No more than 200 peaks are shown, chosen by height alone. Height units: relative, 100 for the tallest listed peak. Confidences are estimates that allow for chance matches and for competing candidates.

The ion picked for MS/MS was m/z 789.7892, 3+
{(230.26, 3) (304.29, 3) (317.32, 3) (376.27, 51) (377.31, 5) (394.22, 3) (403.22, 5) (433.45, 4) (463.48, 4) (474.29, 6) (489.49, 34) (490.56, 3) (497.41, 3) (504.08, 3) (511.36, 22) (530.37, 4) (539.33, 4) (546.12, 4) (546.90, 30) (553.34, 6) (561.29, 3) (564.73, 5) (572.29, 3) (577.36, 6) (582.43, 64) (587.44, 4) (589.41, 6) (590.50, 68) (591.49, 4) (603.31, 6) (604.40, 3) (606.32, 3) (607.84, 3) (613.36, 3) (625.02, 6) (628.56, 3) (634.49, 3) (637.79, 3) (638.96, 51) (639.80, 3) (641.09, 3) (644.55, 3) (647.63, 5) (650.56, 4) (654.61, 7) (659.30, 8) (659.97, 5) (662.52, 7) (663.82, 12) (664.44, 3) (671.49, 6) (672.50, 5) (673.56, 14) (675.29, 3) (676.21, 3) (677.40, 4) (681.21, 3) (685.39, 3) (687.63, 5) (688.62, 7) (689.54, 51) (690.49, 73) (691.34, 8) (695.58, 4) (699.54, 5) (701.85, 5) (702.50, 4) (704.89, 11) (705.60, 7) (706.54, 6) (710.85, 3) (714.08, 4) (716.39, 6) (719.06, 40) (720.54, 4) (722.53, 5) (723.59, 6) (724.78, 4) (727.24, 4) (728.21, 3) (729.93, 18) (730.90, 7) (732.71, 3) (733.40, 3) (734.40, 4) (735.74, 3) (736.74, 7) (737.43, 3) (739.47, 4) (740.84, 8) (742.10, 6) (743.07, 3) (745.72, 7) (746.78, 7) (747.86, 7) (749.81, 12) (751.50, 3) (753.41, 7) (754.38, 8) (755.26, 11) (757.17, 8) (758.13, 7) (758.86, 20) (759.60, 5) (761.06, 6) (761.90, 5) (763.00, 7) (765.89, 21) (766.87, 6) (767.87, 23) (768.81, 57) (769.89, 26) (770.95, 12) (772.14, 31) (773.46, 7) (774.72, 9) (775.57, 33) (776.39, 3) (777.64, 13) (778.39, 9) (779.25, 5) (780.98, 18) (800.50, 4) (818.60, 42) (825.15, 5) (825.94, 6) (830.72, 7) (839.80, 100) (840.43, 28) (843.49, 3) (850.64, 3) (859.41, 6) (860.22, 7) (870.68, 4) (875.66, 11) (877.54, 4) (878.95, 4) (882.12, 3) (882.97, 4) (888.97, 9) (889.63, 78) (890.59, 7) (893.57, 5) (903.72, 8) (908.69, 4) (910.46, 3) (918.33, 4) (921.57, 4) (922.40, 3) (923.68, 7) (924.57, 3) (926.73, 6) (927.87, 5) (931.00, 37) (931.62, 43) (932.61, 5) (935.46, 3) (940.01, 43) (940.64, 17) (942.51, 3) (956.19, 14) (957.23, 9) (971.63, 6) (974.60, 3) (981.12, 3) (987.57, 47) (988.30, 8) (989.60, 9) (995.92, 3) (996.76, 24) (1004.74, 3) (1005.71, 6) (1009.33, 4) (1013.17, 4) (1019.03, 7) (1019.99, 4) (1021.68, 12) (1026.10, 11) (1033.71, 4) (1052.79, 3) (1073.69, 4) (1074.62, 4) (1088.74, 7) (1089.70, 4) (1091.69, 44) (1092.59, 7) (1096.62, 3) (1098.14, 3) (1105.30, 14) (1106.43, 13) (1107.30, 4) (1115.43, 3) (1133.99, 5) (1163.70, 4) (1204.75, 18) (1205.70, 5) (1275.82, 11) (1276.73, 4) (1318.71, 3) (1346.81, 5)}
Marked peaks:
376.27  y1 +K[TMT6plex]
489.49  y2 +L
590.50  y3 +T
689.54  y4 +V
818.60  y5 +E
931.62  y6 +L
1091.69  y7 +C[Carbamidomethyl]
1204.75  y8 +L
1275.82  y9 +A
1346.81  y10 +A
839.80  y13++ +PPH
1026.10  y16++ +PYI
317.32  b1 +[TMT6plex]-S
577.36  b3 +PY
690.49  b4 +I
1021.68  b7 +PPH
511.36  b7++
546.90  b8++ +A
1163.70  b9 +A
582.43  b9++
719.06  b11++ +LC[Carbamidomethyl]
775.57  b12++ +L
840.43  b13++ +E
889.63  b14++ +V
940.01  b15++ +T
996.76  b16++ +L
987.57  b16-H2O++
377.31  y1 isotope
490.56  y2 isotope
591.49  y3 isotope
691.34  b4 isotope
932.61  y6 isotope
1205.70  y8 isotope
ID: [TMT6plex]-SPYIPPHAALC[Carbamidomethyl]LEVTLK[TMT6plex] (confidence 99%)
Formula: C104[13C]8H181N23[15N]2O28S
Precursor error: +0.8 ppm
Share of listed intensity explained: 47%
Bonds covered: 13 of 16
Source protein: Peptidyl-prolyl cis-trans isomerase FKBP8 (FKBP8, Q14318)
Position in protein: 185-201
Taxon: Homo sapiens
Residues the ladder does not order: P2-Y3, P5-H7

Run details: The material is from Homo sapiens. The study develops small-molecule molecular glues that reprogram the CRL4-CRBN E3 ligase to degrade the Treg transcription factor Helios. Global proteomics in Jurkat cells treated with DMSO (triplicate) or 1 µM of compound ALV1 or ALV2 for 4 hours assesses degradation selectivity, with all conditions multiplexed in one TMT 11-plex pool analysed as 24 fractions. Sample details: run type: fraction series; strain: Jurkat; material: cells; health: T-cell acute lymphoblastic leukemia cell line; time: 4 hours; tmt channels: vehicle (DMSO) x3, ALV1 1 µM, ALV2 1 µM; fraction: 22. The proteins had been digested by trypsin. Setup: Orbitrap Fusion Lumos, CID. MS2 resolution: low (0.5 m/z tolerance).